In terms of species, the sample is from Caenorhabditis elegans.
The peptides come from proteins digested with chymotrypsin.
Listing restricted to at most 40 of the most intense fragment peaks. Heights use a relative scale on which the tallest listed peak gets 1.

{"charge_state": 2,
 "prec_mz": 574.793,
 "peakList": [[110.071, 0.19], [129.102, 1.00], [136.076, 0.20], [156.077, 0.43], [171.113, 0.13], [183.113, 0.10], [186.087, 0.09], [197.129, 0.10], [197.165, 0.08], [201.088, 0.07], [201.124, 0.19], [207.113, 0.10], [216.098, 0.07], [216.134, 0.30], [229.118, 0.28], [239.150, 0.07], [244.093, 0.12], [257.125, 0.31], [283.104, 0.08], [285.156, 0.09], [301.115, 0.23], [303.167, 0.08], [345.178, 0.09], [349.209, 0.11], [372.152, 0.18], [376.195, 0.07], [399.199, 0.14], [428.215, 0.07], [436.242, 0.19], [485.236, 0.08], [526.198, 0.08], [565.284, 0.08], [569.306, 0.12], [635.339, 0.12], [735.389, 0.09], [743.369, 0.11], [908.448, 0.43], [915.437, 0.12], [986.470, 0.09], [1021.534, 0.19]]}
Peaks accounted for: a(2) at 201.124, b(2) at 229.118, y(3) at 349.209, y(4) at 436.242, b(5) at 485.236, y(5) at 565.284, y(7) at 735.389
What it could be:
  IDGQAVESKTT, 0.99
Modified residues: none; Calculated mass: 1147.5721 Da; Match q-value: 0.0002; Protein's organism: Caenorhabditis elegans; Precursor neutral mass: 1147.571 Da